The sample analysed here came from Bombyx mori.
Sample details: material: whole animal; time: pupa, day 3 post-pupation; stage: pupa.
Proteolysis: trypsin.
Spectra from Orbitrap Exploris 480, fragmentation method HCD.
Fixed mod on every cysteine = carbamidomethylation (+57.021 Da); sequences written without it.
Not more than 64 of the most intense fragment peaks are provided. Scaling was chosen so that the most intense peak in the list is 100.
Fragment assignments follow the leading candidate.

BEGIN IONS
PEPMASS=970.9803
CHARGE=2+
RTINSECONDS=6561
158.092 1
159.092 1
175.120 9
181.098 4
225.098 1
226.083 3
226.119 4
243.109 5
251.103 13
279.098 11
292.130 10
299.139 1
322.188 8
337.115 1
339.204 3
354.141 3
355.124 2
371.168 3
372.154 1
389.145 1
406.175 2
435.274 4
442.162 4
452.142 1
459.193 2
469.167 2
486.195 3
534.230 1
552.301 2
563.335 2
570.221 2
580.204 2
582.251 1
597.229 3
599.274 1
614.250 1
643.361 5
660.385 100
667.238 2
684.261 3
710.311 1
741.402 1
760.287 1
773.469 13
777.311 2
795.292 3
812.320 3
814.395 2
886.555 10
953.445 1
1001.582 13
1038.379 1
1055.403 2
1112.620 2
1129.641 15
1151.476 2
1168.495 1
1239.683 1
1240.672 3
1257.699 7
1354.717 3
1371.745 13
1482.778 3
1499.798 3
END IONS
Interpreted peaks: 158.092 (y1-NH3); 175.120 (y1); 226.119 (internal PQ); 243.109 (internal QN); 251.103 (a2); 279.098 (b2); 292.130 (internal YQ); 322.188 (y2); 339.204 (internal IPQ); 371.168 (internal QNQ); 372.154 (internal QQD); 406.175 (internal YQN); 435.274 (y3); 442.162 (b3); 486.195 (internal NQQD); 534.230 (internal YQNQ); 563.335 (y4); 570.221 (b4); 643.361 (y5-NH3); 660.385 (y5); 667.238 (b5-NH3); 684.261 (b5); 741.402 (y12-H2O^2+); 773.469 (y6); 795.292 (b6-NH3); 812.320 (b6); 886.555 (y7); 1001.582 (y8); 1038.379 (b8-NH3); 1055.403 (b8); 1112.620 (y9-NH3); 1129.641 (y9); 1151.476 (b9-NH3); 1168.495 (b9); 1239.683 (y10-H2O); 1240.672 (y10-NH3); 1257.699 (y10); 1354.717 (y11-NH3); 1371.745 (y11); 1482.778 (y12-NH3); 1499.798 (y12)
Assignment: DYYQNQQDLIPQIFR [0.99]
Monoisotopic mass: 1939.9428 Da
Share of listed intensity explained: 88%
Backbone bonds with an ion: 13 of 14
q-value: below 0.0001
Protein match: Uncharacterized protein (A0A8R2QWB4)
Protein positions: 76-90
Protein's organism: Bombyx mori
Observed mass: 1939.946 Da